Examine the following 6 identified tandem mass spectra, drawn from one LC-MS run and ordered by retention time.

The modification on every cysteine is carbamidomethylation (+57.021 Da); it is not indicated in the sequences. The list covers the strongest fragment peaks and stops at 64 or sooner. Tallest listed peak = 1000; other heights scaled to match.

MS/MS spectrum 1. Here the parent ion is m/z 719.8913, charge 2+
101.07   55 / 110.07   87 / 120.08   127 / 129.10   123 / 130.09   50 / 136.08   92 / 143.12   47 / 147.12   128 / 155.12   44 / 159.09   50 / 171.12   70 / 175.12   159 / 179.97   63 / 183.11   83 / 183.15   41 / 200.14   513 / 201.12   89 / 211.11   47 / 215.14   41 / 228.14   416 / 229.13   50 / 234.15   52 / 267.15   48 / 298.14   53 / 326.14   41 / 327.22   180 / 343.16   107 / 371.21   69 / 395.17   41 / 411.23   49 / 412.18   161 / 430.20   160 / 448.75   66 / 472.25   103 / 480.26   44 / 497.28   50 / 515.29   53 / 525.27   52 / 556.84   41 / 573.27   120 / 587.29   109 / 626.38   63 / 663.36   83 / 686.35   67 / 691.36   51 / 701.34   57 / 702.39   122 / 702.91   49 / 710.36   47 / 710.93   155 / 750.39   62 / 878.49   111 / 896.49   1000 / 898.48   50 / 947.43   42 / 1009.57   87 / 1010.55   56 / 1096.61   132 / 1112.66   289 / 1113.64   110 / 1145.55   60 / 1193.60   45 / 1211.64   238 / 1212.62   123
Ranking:
1. NLDSLPLVDTHSK, probability 0.99
Ions assigned:
101.07   55 ? / 110.07   87 imm. H / 120.08   127 ? / 129.10   123 y1-H2O / 130.09   50 y1-NH3 / 136.08   92 ? / 143.12   47 ? / 147.12   128 y1 / 155.12   44 ? / 159.09   50 ? / 171.12   70 ? / 175.12   159 ? / 179.97   63 ? / 183.11   83 ? / 183.15   41 ? / 200.14   513 a2 / 201.12   89 ? / 211.11   47 b2-NH3 / 215.14   41 ? / 228.14   416 b2 / 229.13   50 ? / 234.15   52 y2 / 267.15   48 ? / 298.14   53 ? / 326.14   41 b3-NH3 / 327.22   180 ? / 343.16   107 b3 / 371.21   69 y3 / 395.17   41 ? / 411.23   49 ? / 412.18   161 b4-H2O / 430.20   160 b4 / 448.75   66 y8++ / 472.25   103 y4 / 480.26   44 ? / 497.28   50 ? / 515.29   53 ? / 525.27   52 b5-H2O / 556.84   41 ? / 573.27   120 ? / 587.29   109 y5 / 626.38   63 ? / 663.36   83 ? / 686.35   67 y6 / 691.36   51 ? / 701.34   57 ? / 702.39   122 ? / 702.91   49 ? / 710.36   47 ? / 710.93   155 ? / 750.39   62 ? / 878.49   111 y8-H2O / 896.49   1000 y8 / 898.48   50 ? / 947.43   42 ? / 1009.57   87 y9 / 1010.55   56 ? / 1096.61   132 y10 / 1112.66   289 ? / 1113.64   110 ? / 1145.55   60 ? / 1193.60   45 ? / 1211.64   238 y11 / 1212.62   123 ?

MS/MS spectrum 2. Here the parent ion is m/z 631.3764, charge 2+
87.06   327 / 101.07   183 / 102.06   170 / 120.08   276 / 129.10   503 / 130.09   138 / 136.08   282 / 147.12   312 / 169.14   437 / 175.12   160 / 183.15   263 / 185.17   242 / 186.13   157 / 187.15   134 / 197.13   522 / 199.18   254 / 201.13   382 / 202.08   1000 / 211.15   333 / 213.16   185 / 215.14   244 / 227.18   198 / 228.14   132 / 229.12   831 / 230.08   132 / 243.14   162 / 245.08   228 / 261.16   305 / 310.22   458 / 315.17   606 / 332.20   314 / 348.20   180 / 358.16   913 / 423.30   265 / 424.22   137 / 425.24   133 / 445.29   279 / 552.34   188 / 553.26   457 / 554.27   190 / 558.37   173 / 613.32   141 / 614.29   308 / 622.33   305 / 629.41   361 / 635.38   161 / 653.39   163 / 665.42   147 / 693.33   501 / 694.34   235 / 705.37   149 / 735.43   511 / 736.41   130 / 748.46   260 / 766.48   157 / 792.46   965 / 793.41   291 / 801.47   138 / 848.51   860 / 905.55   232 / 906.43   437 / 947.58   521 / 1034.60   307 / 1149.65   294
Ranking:
1. SNIVLLTQAFR, probability 0.99
Ions assigned:
87.06   327 imm. N / 101.07   183 imm. Q / 102.06   170 ? / 120.08   276 imm. F / 129.10   503 ? / 130.09   138 ? / 136.08   282 ? / 147.12   312 ? / 169.14   437 ? / 175.12   160 y1 / 183.15   263 ? / 185.17   242 ? / 186.13   157 ? / 187.15   134 ? / 197.13   522 ? / 199.18   254 ? / 201.13   382 ? / 202.08   1000 b2 / 211.15   333 ? / 213.16   185 ? / 215.14   244 ? / 227.18   198 ? / 228.14   132 ? / 229.12   831 ? / 230.08   132 ? / 243.14   162 ? / 245.08   228 ? / 261.16   305 ? / 310.22   458 ? / 315.17   606 b3 / 332.20   314 ? / 348.20   180 ? / 358.16   913 ? / 423.30   265 ? / 424.22   137 ? / 425.24   133 ? / 445.29   279 ? / 552.34   188 ? / 553.26   457 ? / 554.27   190 ? / 558.37   173 ? / 613.32   141 ? / 614.29   308 ? / 622.33   305 y5 / 629.41   361 ? / 635.38   161 ? / 653.39   163 ? / 665.42   147 ? / 693.33   501 ? / 694.34   235 ? / 705.37   149 ? / 735.43   511 y6 / 736.41   130 ? / 748.46   260 ? / 766.48   157 ? / 792.46   965 ? / 793.41   291 ? / 801.47   138 ? / 848.51   860 y7 / 905.55   232 ? / 906.43   437 ? / 947.58   521 y8 / 1034.60   307 ? / 1149.65   294 ?

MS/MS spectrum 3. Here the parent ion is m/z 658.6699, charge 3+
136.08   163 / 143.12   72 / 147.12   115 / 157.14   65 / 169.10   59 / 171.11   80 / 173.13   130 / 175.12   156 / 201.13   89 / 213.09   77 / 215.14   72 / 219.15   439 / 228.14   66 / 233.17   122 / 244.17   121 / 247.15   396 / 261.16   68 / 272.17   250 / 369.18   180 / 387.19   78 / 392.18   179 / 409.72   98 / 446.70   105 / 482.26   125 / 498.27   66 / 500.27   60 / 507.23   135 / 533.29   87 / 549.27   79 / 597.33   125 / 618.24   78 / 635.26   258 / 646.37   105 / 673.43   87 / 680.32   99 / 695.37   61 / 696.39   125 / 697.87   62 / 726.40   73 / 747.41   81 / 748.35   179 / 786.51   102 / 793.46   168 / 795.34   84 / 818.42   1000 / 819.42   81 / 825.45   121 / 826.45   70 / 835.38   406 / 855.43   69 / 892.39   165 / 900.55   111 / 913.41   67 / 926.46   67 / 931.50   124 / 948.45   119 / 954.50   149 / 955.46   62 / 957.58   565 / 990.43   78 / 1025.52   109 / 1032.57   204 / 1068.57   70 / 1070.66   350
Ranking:
1. VPTDLAVEEALSLQDGCR isolated at M+1, probability 0.90
Ions assigned:
136.08   163 ? / 143.12   72 ? / 147.12   115 ? / 157.14   65 ? / 169.10   59 ? / 171.11   80 ? / 173.13   130 ? / 175.12   156 y1 / 201.13   89 ? / 213.09   77 ? / 215.14   72 ? / 219.15   439 ? / 228.14   66 ? / 233.17   122 ? / 244.17   121 ? / 247.15   396 ? / 261.16   68 ? / 272.17   250 ? / 369.18   180 ? / 387.19   78 ? / 392.18   179 y3 / 409.72   98 ? / 446.70   105 ? / 482.26   125 ? / 498.27   66 ? / 500.27   60 ? / 507.23   135 ? / 533.29   87 ? / 549.27   79 ? / 597.33   125 b6 / 618.24   78 y5-NH3 / 635.26   258 y5 / 646.37   105 ? / 673.43   87 ? / 680.32   99 y12-NH3++ / 695.37   61 ? / 696.39   125 b7 / 697.87   62 ? / 726.40   73 ? / 747.41   81 ? / 748.35   179 y6 / 786.51   102 ? / 793.46   168 ? / 795.34   84 ? / 818.42   1000 ? / 819.42   81 ? / 825.45   121 b8 / 826.45   70 ? / 835.38   406 y7 / 855.43   69 ? / 892.39   165 ? / 900.55   111 ? / 913.41   67 ? / 926.46   67 ? / 931.50   124 ? / 948.45   119 y8 / 954.50   149 b9 / 955.46   62 ? / 957.58   565 ? / 990.43   78 ? / 1025.52   109 b10 / 1032.57   204 ? / 1068.57   70 ? / 1070.66   350 ?

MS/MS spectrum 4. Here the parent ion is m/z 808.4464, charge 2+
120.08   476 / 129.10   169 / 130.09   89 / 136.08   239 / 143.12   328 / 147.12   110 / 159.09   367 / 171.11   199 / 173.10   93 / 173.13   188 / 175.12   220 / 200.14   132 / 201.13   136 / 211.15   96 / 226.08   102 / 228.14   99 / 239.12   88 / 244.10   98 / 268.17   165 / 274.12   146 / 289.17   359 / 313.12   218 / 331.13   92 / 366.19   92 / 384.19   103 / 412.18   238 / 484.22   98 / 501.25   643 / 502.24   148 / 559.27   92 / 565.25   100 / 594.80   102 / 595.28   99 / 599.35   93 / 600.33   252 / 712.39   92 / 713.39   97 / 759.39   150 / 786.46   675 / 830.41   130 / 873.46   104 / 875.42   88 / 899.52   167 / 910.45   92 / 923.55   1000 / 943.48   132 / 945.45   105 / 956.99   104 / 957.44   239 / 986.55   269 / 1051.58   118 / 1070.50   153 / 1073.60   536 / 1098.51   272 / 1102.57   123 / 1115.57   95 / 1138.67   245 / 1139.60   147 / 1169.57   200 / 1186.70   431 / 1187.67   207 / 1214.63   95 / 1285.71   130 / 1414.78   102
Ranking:
1. ENSVLSSLPLNSLSR, probability 0.99
Ions assigned:
120.08   476 ? / 129.10   169 ? / 130.09   89 ? / 136.08   239 ? / 143.12   328 ? / 147.12   110 ? / 159.09   367 ? / 171.11   199 ? / 173.10   93 ? / 173.13   188 ? / 175.12   220 y1 / 200.14   132 ? / 201.13   136 ? / 211.15   96 ? / 226.08   102 b2-H2O / 228.14   99 ? / 239.12   88 ? / 244.10   98 b2 / 268.17   165 ? / 274.12   146 ? / 289.17   359 ? / 313.12   218 b3-H2O / 331.13   92 b3 / 366.19   92 ? / 384.19   103 ? / 412.18   238 b4-H2O / 484.22   98 ? / 501.25   643 ? / 502.24   148 ? / 559.27   92 y5-NH3 / 565.25   100 ? / 594.80   102 ? / 595.28   99 ? / 599.35   93 ? / 600.33   252 ? / 712.39   92 ? / 713.39   97 ? / 759.39   150 ? / 786.46   675 y7 / 830.41   130 b8 / 873.46   104 ? / 875.42   88 ? / 899.52   167 y8 / 910.45   92 b9-NH3 / 923.55   1000 ? / 943.48   132 ? / 945.45   105 ? / 956.99   104 ? / 957.44   239 ? / 986.55   269 y9 / 1051.58   118 ? / 1070.50   153 ? / 1073.60   536 y10 / 1098.51   272 ? / 1102.57   123 ? / 1115.57   95 ? / 1138.67   245 ? / 1139.60   147 ? / 1169.57   200 ? / 1186.70   431 y11 / 1187.67   207 ? / 1214.63   95 ? / 1285.71   130 ? / 1414.78   102 ?

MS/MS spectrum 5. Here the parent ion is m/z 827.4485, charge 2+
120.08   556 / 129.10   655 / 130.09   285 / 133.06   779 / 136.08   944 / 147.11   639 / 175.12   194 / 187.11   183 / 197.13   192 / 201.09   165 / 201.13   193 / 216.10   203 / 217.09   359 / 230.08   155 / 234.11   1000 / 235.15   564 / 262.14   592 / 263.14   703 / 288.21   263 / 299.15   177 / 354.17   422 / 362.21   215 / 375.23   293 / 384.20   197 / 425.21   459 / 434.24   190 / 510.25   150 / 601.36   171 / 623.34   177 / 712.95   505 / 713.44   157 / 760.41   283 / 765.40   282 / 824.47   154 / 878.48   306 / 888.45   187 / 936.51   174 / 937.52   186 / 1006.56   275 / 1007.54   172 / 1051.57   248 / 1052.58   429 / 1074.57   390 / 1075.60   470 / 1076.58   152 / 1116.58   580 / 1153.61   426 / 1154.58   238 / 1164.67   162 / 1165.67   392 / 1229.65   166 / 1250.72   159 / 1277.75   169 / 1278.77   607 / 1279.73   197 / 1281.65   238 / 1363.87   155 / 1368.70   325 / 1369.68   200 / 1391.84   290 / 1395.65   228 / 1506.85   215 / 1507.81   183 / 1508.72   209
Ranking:
1. VSVSGAFQINTFDLR, probability 0.85
Ions assigned:
120.08   556 imm. F / 129.10   655 ? / 130.09   285 ? / 133.06   779 ? / 136.08   944 ? / 147.11   639 ? / 175.12   194 y1 / 187.11   183 b2 / 197.13   192 ? / 201.09   165 ? / 201.13   193 ? / 216.10   203 ? / 217.09   359 ? / 230.08   155 ? / 234.11   1000 ? / 235.15   564 ? / 262.14   592 ? / 263.14   703 ? / 288.21   263 y2 / 299.15   177 ? / 354.17   422 ? / 362.21   215 ? / 375.23   293 ? / 384.20   197 ? / 425.21   459 ? / 434.24   190 ? / 510.25   150 ? / 601.36   171 ? / 623.34   177 ? / 712.95   505 ? / 713.44   157 ? / 760.41   283 ? / 765.40   282 y6 / 824.47   154 ? / 878.48   306 y7 / 888.45   187 ? / 936.51   174 ? / 937.52   186 ? / 1006.56   275 ? / 1007.54   172 ? / 1051.57   248 ? / 1052.58   429 ? / 1074.57   390 ? / 1075.60   470 ? / 1076.58   152 ? / 1116.58   580 ? / 1153.61   426 y9 / 1154.58   238 ? / 1164.67   162 ? / 1165.67   392 ? / 1229.65   166 ? / 1250.72   159 ? / 1277.75   169 ? / 1278.77   607 ? / 1279.73   197 ? / 1281.65   238 y11 / 1363.87   155 ? / 1368.70   325 y12 / 1369.68   200 ? / 1391.84   290 ? / 1395.65   228 ? / 1506.85   215 ? / 1507.81   183 ? / 1508.72   209 ?

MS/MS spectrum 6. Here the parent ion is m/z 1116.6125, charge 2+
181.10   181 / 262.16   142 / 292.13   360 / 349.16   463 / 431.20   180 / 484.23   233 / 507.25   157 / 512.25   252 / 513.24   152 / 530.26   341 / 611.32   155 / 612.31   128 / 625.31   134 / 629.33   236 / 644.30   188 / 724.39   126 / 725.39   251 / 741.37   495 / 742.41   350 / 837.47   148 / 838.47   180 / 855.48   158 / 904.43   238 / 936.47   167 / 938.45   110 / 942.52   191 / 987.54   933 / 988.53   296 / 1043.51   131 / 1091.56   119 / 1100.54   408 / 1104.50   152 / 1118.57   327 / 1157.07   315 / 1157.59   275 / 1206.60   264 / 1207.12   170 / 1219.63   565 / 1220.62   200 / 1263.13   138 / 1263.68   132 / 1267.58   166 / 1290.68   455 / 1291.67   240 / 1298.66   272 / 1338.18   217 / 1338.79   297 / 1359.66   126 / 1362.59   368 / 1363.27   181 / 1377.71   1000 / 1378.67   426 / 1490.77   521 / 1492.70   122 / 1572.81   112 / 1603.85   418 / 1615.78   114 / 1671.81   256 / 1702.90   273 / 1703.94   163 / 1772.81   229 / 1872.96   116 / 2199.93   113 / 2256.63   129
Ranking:
1. SNTQVVLLSATMPSDVLEVTK, probability 0.90
Ions assigned:
181.10   181 ? / 262.16   142 ? / 292.13   360 ? / 349.16   463 ? / 431.20   180 ? / 484.23   233 ? / 507.25   157 ? / 512.25   252 b5-H2O / 513.24   152 ? / 530.26   341 b5 / 611.32   155 b6-H2O / 612.31   128 b6-NH3 / 625.31   134 ? / 629.33   236 b6 / 644.30   188 ? / 724.39   126 b7-H2O / 725.39   251 b7-NH3 / 741.37   495 ? / 742.41   350 b7 / 837.47   148 b8-H2O / 838.47   180 b8-NH3 / 855.48   158 b8 / 904.43   238 ? / 936.47   167 ? / 938.45   110 ? / 942.52   191 b9 / 987.54   933 y9 / 988.53   296 ? / 1043.51   131 ? / 1091.56   119 ? / 1100.54   408 ? / 1104.50   152 ? / 1118.57   327 y10 / 1157.07   315 ? / 1157.59   275 ? / 1206.60   264 ? / 1207.12   170 ? / 1219.63   565 y11 / 1220.62   200 ? / 1263.13   138 ? / 1263.68   132 ? / 1267.58   166 ? / 1290.68   455 y12 / 1291.67   240 ? / 1298.66   272 ? / 1338.18   217 ? / 1338.79   297 ? / 1359.66   126 y13-H2O / 1362.59   368 ? / 1363.27   181 ? / 1377.71   1000 y13 / 1378.67   426 ? / 1490.77   521 y14 / 1492.70   122 ? / 1572.81   112 ? / 1603.85   418 y15 / 1615.78   114 ? / 1671.81   256 ? / 1702.90   273 y16 / 1703.94   163 ? / 1772.81   229 ? / 1872.96   116 ? / 2199.93   113 ? / 2256.63   129 ?

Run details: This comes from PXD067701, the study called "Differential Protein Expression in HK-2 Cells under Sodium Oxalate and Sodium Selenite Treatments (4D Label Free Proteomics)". The sample was obtained from Homo sapiens. Sample details: strain: HK-2; material: cells. For digestion, trypsin was used. Which instrument and fragmentation? Q Exactive and HCD.